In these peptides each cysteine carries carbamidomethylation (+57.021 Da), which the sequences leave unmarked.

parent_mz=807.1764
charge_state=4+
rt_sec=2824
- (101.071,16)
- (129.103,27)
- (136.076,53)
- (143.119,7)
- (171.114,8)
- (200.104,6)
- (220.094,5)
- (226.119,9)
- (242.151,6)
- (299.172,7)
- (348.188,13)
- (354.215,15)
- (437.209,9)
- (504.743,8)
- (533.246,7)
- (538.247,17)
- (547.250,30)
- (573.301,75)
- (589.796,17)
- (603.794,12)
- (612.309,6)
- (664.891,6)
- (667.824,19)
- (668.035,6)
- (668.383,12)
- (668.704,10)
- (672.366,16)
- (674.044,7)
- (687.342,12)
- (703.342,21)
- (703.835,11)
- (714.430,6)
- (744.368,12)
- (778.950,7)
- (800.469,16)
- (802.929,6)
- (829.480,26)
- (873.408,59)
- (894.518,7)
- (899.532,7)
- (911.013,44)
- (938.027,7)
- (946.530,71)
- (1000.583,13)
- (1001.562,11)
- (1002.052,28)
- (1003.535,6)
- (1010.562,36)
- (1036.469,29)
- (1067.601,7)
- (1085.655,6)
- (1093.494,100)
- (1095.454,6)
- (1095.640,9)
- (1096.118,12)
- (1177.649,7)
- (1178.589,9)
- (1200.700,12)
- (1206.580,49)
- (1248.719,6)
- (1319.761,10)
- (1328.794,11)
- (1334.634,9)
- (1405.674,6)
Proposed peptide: SGSGRELGEYGLQAYTEVKTVTVKVPQKNS
Certainty: very strong
Formula: C140H229N39O48; Calculated mass: 3224.6677 Da; Precursor error: +2.7 ppm; Matched intensity: 83%; Bond coverage: 20 of 29; Protein: Aldehyde dehydrogenase, mitochondrial (ALDH2, P05091); Protein's organism: Homo sapiens
Labelled peaks: 220.094 y2, 348.188 y3, 573.301 y5, 672.366 y6, 800.469 y7, 899.532 y8, 1000.583 y9, 1200.700 y11, 1328.794 y12, 714.430 y13^2, 778.950 y14^2, 829.480 y15^2, 911.013 y16^2, 946.530 y17^2, 1010.562 y18^2, 674.044 y18^3, 687.342 b7, 744.368 b8, 873.408 b9, 437.209 b9^2, 1036.469 b10, 1093.494 b11, 547.250 b11^2, 1206.580 b12, 603.794 b12^2, 1334.634 b13, 667.824 b13^2, 1405.674 b14, 703.342 b14^2, 938.027 y17-NH3^2, 1001.562 y18-H2O^2, 1002.052 y18-NH3^2, 538.247 b11-H2O^2, 1178.589 a12, 802.929 p-NH3^4, 143.119 int. LG-CO, 171.114 int. LG, 200.104 int. QA, 226.119 int. PQ, 242.151 int. LQ, 299.172 int. GLQ, 354.215 int. PQK, 101.071 imm. Q, 136.076 imm. Y

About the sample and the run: The material is from Homo sapiens. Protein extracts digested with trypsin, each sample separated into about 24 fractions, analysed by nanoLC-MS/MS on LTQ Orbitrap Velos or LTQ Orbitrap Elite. Method used for fragmentation: HCD.